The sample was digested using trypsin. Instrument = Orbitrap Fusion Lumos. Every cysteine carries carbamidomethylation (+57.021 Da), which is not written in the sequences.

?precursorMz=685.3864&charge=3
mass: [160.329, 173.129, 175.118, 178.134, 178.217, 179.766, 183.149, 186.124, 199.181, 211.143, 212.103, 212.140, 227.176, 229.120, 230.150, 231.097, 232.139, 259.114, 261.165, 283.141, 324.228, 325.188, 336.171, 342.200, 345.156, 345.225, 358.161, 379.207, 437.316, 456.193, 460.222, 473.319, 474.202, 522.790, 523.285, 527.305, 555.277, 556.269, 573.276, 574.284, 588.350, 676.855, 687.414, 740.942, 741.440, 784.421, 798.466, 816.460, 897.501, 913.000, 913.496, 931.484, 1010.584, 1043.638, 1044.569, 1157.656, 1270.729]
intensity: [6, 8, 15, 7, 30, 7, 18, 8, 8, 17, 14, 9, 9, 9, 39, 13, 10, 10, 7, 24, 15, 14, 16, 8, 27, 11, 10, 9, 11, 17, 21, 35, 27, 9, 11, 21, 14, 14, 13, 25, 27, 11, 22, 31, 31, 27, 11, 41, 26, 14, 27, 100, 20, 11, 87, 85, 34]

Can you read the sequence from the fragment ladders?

The 3+ precursor ion, m/z 685.3864, has neutral mass 2053.137 Da.

y ladder, starting at 19.018 for water plus a proton, read from the C-terminus:
y1 175.118: +156.100 = R
y2 232.139: +57.021 = G
y3 345.225: +113.086 = L/I
y4 473.319: +128.094 = K
y5 588.350: +115.031 = D
y6 687.414: +99.064 = V
y7 816.460: +129.046 = E
y8 931.484: +115.024 = D
y9 1044.569: +113.085 = L/I
y10 1157.656: +113.087 = L/I
y11 1270.729: +113.073 = L/I
Remaining mass between the last y ion and MH+: 783.42 = a gap (residues unknown)

b ladder, starting at 1.007 for a proton, read from the N-terminus:
b2 230.150: +229.143 = a mass that would fit K + T
b(n) 574.284: +344.134 = a gap (residues unknown)
b(n) 784.421: +210.137 = a mass that would fit L/I + P
b(n) 897.501: +113.080 = L/I
b(n) 1010.584: +113.083 = L/I

The steps fix [229.143 Da][344.134 Da][210.137 Da]LLLDEVDKLGR, where a mass stands for residues that they leave open. Each L may be isoleucine.

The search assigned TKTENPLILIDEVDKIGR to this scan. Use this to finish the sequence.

229.143: TK, 229.143 by calculation
344.134: TEN, 344.133 by calculation
210.137: PL, 210.137 by calculation
Calculated mass 2053.142 Da; observed 2053.137 Da.

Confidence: 99%
Peak identities:
ion	m/z
y1	175.118
y2	232.139
y3	345.225
y4	473.319
y5	588.350
y6	687.414
y7	816.460
y8	931.484
y9	1044.569
y9++	522.790
y10	1157.656
y11	1270.729
y13++	740.942
y16++	913.000
b2	230.150
b5	574.284
b6++	336.171
b7	784.421
b8	897.501
b9	1010.584
b2-H2O	212.140
b5-H2O	556.269
int(PL-CO)	183.149
int(LI-CO)	199.181
int(PL)	211.143
int(NP)	212.103
int(LI)	227.176
int(ID)	229.120
int(TE)	231.097
int(PLI)	324.228
int(NPL)	325.188
int(LID)	342.200
int(IDE)	358.161
y13++ isotope	741.440
y16++ isotope	913.496